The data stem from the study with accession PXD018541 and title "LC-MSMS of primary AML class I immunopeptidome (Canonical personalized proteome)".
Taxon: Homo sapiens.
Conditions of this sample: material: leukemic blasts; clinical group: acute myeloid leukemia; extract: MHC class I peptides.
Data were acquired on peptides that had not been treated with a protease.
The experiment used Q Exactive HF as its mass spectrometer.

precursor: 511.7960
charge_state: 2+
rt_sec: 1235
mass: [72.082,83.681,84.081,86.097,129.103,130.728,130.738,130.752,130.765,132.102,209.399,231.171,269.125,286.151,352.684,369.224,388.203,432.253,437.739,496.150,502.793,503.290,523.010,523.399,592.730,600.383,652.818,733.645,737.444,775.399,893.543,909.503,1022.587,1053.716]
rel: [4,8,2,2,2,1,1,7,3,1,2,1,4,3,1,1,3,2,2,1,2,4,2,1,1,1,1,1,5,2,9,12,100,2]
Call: ERHARAAVL [99%]
Mods: none; Elemental formula: C43H75N17O12; Calculated monoisotopic mass: 1021.5781 Da; Error: -0.6 ppm; Share of listed intensity explained: 72%; Bond coverage: 5 of 8; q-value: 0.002; Species: Homo sapiens; Precursor neutral mass: 1021.577 Da; Order not fixed by the main ion series: A4-A7
Fragment ions:
72.082 immonium V
86.097 immonium L/I
132.102 y1
231.171 y2
269.125 b2-NH3
286.151 b2
352.684 b6-NH3++
369.224 y7++
388.203 b7-NH3++
437.739 b8-NH3++
502.793 prec-H2O++
600.383 y6
737.444 y7
775.399 b7-NH3
893.543 y8
1022.587 prec